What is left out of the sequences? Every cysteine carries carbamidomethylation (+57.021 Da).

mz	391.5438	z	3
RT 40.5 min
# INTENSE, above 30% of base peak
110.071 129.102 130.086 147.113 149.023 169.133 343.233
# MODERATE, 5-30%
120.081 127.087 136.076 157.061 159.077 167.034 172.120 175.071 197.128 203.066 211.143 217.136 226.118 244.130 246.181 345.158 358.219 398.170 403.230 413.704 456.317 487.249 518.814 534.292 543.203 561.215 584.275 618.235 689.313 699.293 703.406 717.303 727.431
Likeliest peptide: SDDKDGVLPVK (0.99)
Modifications: none | Mass error: +0.9 ppm | Intensity explained: 67% | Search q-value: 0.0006 | From protein: Rab3 GTPase-activating protein non-catalytic subunit (RAB3GAP2, Q9H2M9) | Organism: Homo sapiens | Specificity: one end was not made by the enzyme
Peak assignments: 147.113 -> y1 | 343.233 -> y3 | 129.102 -> y1-H2O | 130.086 -> y1-NH3 | 169.133 -> int. PV-CO | 456.317 -> y4 | 197.128 -> int. PV | 717.303 -> b7 | 246.181 -> y2 | 172.120 -> y3++ | 618.235 -> b6 | 203.066 -> b2 | 175.071 -> a2 | 534.292 -> y10-H2O++ | 727.431 -> y7 | 699.293 -> b7-H2O | 211.143 -> int. LP | 561.215 -> b5 | 244.130 -> int. DK | 543.203 -> b5-H2O | 689.313 -> a7

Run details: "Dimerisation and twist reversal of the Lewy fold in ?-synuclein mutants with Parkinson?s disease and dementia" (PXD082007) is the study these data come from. The material is from Homo sapiens. Sample details: material: brain; extract: sarkosyl-insoluble fraction; method: label-free LC-MS/MS, Q Exactive Plus. Proteins were subjected to digestion with trypsin. Fragmentation = HCD.